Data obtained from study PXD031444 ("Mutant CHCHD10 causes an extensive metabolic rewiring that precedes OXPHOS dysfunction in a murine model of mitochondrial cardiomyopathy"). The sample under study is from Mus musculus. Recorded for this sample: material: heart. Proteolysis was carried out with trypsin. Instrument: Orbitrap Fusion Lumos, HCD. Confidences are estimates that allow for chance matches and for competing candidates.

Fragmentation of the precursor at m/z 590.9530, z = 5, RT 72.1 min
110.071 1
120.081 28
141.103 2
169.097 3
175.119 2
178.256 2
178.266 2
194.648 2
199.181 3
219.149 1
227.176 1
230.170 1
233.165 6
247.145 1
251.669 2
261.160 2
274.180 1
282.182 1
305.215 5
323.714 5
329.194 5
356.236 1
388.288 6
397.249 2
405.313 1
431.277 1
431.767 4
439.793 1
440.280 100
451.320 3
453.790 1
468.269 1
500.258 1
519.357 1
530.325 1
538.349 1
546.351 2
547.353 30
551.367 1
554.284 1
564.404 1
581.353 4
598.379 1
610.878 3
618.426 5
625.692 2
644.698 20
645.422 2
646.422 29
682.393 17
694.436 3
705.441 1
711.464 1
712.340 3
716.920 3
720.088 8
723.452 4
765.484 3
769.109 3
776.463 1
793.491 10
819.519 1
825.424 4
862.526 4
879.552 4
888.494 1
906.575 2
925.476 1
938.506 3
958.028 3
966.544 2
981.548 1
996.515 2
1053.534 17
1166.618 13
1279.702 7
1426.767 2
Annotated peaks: 175.119 = y1+ +R; 329.194 = y3+ +PG; 598.379 = y5+ +LR; 711.464 = y6+ +I; 356.236 = y6++; 879.552 = y8+ +PA; 440.280 = y8++; 610.878 = y11++ +IID; 716.920 = y13++ +PD; 625.692 = y17+++; 966.544 = y18++ +G; 644.698 = y18+++; 682.393 = y19+++ +I; 720.088 = y20+++ +I; 769.109 = y21+++ +F; 547.353 = b2+ +K(+304.21)N; 274.180 = b2++; 646.422 = b3+ +V; 323.714 = b3++; 793.491 = b4+ +F; 397.249 = b4++; 906.575 = b5+ +I; 453.790 = b5++; 468.269 = y4-NH3+; 581.353 = y5-NH3+; 694.436 = y6-NH3+; 862.526 = y8-NH3+; 431.767 = y8-NH3++; 958.028 = y18-NH3++; 530.325 = b2-NH3+; 776.463 = b4-NH3+; 405.313 = a1+; 519.357 = a2+; 618.426 = a3+; 141.103 = internal PA-CO; 169.097 = internal PA; 199.181 = internal II-CO; 219.149 = internal VF-CO; 227.176 = internal II; 233.165 = internal FI-CO; 247.145 = internal VF; 261.160 = internal FI; 282.182 = internal PAI; 551.367 = internal PAILR; 554.284 = internal PDIID; 120.081 = imm(F); 305.215 = cleaved tag
Top hit: K(+304.21)NVFIIGATNRPDIIDPAILRPGR, about even or (+304.21)-KNVFIIGATNRPDIIDPAILRPGR, about even
The peaks do not settle the modification site.
Protein: Transitional endoplasmic reticulum ATPase (Vcp, Q01853) | Protein positions: 615-638 | Species: Mus musculus